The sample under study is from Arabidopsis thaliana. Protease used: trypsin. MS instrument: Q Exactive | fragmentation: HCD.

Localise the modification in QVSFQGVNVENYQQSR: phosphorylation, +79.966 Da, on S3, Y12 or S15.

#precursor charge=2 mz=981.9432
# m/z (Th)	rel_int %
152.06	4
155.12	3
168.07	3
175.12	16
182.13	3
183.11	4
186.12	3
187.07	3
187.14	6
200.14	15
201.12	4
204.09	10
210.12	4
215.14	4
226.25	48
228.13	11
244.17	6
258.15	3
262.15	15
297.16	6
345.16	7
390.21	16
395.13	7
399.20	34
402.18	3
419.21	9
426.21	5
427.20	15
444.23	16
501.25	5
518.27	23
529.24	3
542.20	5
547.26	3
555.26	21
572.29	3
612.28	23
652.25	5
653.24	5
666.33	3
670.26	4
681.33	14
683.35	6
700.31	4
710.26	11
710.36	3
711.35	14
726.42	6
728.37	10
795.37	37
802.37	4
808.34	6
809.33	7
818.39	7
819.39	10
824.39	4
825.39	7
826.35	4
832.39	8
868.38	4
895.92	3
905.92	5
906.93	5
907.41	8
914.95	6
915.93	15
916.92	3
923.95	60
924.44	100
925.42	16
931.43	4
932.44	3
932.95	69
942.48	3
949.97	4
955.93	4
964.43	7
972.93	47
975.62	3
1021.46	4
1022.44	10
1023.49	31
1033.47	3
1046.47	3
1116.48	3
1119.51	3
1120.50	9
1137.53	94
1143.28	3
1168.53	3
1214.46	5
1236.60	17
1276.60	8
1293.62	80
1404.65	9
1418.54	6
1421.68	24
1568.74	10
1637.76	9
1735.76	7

S3 fits y6+ at 795.37, y9+ at 1137.53 and y11+ at 1293.62; the alternative, Y12, fails to. Localization to S3 is in line with y6+ at 795.37, y9+ at 1137.53 and y11+ at 1293.62; localization to S15 is not. The location is S3: QVS[Phospho]FQGVNVENYQQSR.

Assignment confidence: very strong, 99%
Matched peaks:
mz,ion
1137.53,y9+
1293.62,y11+
932.95,parent-H3PO4++
972.93,parent-H2O++
795.37,y6+
1023.49,y8+
1421.68,y12+
518.27,y4+
1236.60,y10+
444.23,b4-H3PO4+
175.12,y1+
390.21,y3+
262.15,y2+
200.14,a2+
681.33,y5+
711.35,y12++
228.13,b2+
710.26,b6-NH3+
1568.74,y13+
819.39,y14-H3PO4++
1022.44,b9-NH3+
728.37,b7-H3PO4+
1120.50,y9-NH3+
1404.65,y12-NH3+
1637.76,y14-H3PO4+
1276.60,y11-NH3+
1735.76,y14+
809.33,b7-NH3+
395.13,b3+
297.16,b3-H3PO4+
808.34,b7-H2O+
653.24,b5-NH3+
501.25,y4-NH3+
652.25,b5-H2O+
542.20,b4+
670.26,b5+
868.38,y14++
1021.46,b9-H2O+
826.35,b7+
210.12,b2-H2O+
572.29,b5-H3PO4+